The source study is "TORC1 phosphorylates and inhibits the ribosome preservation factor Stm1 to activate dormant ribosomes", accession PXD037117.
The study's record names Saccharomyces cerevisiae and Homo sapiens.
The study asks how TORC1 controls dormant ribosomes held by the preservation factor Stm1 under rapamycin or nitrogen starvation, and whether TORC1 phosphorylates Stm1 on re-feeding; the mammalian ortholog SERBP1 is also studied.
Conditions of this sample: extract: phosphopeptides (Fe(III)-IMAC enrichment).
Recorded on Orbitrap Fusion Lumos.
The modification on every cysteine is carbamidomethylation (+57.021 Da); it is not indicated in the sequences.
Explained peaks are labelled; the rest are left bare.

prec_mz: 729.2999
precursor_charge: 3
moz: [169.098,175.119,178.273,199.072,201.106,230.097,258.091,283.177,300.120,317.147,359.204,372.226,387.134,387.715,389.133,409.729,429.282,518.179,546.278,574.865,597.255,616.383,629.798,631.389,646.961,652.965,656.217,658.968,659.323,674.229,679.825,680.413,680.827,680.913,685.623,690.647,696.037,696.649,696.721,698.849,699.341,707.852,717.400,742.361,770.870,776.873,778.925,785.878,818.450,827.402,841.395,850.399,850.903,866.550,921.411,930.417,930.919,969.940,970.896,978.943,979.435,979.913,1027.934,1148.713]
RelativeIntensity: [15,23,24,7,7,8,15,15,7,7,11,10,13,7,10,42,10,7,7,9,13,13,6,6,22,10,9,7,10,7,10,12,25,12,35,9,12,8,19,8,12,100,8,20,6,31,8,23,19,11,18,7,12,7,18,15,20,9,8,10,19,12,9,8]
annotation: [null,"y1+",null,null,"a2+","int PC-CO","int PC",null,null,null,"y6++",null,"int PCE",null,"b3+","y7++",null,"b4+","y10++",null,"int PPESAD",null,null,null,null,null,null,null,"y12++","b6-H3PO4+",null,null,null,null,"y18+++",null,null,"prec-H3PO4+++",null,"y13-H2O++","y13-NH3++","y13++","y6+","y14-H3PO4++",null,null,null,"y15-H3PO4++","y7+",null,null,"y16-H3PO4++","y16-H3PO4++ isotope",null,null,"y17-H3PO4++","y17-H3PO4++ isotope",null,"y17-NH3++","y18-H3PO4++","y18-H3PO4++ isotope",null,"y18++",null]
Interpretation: MPCESS(+79.97)PPESADTPTSTRR
Confidence in the match: 0.95
Modifications: phosphorylation on S6
Elemental formula: C83H137N26O37PS2
Theoretical neutral mass: 2184.8817 Da
Error: -1.7 ppm
Explained intensity: 55%
Backbone bonds with an ion: 9 of 18
Precursor neutral mass: 2184.878 Da